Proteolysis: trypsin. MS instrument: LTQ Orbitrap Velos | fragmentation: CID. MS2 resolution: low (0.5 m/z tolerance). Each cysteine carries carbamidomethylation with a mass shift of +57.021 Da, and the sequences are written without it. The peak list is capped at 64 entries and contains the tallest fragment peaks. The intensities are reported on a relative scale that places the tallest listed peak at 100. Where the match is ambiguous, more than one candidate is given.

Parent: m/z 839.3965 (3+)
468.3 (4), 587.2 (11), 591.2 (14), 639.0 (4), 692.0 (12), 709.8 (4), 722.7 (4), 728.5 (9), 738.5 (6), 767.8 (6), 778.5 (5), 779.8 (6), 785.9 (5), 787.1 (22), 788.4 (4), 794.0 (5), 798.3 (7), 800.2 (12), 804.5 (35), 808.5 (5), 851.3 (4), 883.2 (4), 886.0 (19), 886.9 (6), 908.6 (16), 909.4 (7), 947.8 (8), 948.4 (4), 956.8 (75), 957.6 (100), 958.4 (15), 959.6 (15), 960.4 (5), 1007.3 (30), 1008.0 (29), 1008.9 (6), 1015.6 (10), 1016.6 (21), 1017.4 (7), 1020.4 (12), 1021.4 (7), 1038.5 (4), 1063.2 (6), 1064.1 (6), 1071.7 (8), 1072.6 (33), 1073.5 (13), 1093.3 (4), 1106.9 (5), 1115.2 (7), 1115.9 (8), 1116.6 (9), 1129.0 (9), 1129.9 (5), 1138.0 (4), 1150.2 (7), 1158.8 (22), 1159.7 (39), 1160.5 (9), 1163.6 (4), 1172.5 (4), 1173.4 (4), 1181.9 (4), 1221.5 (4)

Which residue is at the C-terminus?
K, that is, lysine.

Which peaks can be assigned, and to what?
468.3 → y4
728.5 → y6
1159.7 → y10
692.0 → y12²⁺
800.2 → y14²⁺
908.6 → y16²⁺
956.8 → y17²⁺
1007.3 → y18²⁺
1115.9 → y20²⁺
1138.0 → b21²⁺
886.0 → b17-H2O²⁺
959.6 → b18-H2O²⁺
1129.0 → b21-H2O²⁺
587.2 → b6-NH3 or y15³⁺
1160.5 → y10 13C

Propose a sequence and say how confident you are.
QASSETPGCTDR(+10)GNSDDFILISK(+8)
Assignment confidence: near certain, 99%
Competing matches: none close

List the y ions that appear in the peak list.
y4, y6, y10, y12, y14, y16, y17, y18 and y20.